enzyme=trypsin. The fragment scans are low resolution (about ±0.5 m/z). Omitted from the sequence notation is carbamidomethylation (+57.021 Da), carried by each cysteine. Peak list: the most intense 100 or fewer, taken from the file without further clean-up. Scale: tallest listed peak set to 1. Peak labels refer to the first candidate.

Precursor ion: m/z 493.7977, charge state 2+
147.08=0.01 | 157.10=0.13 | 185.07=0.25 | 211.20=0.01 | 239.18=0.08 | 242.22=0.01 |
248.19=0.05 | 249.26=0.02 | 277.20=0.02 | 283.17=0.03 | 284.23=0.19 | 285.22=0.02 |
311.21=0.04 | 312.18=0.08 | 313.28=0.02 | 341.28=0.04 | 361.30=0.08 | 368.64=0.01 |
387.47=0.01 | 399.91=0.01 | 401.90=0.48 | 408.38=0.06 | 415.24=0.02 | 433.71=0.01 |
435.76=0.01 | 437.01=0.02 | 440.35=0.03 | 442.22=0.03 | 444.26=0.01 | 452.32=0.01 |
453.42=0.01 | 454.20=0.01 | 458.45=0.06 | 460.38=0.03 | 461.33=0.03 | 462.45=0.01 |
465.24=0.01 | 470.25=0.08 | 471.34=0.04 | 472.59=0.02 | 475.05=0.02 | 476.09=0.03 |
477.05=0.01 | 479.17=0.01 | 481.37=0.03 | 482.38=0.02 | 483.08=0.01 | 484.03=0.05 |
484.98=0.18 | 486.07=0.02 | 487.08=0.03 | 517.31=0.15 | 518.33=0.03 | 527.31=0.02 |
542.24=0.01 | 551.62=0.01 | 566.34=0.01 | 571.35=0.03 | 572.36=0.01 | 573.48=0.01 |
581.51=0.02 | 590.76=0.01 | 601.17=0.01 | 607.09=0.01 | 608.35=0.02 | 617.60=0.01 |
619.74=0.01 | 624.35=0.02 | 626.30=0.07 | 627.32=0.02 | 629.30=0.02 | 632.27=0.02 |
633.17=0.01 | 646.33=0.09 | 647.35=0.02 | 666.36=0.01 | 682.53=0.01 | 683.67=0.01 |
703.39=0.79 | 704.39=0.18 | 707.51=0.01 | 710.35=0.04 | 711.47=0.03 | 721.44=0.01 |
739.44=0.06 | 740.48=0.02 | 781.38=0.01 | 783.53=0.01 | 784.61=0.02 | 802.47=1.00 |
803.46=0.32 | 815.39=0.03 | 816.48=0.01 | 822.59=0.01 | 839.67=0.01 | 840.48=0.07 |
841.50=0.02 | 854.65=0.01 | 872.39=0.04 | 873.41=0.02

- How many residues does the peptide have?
  10 residues long.

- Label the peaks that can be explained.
  248.19 is y2+ +TK, 361.30 is y3+ +L, 460.38 is y4+ +V, 517.31 is y5+ +G, 646.33 is y6+ +E, 703.39 is y7+ +G, 802.47 is y8+ +V, 401.90 is y8++, 185.07 is b2+ +AL, 284.23 is b3+ +V, 341.28 is b4+ +G, 470.25 is b5+ +E, 626.30 is b7+ +GV, 739.44 is b8+ +L, 840.48 is b9+ +T, 629.30 is y6-NH3+, 157.10 is a2+, 484.98 is precursor-H2O++, 518.33 is y5+ iso1, 627.32 is b7+ iso1, 647.35 is y6+ iso1, 704.39 is y7+ iso1, 740.48 is b8+ iso1, 803.46 is y8+ iso1, 841.50 is b9+ iso1

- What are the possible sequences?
  1) ALVGEGVLTK (confidence 0.99)

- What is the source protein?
  Pleckstrin-like protein domain-containing family F member 2 (CGI_10007103, K1P8I1), residues 35 to 44; it is shared, with other genes numbering 1.

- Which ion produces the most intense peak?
  m/z: 802.47 | Ion: y8+ | Description: the last 8 residues (VGEGVLTK), charge 1+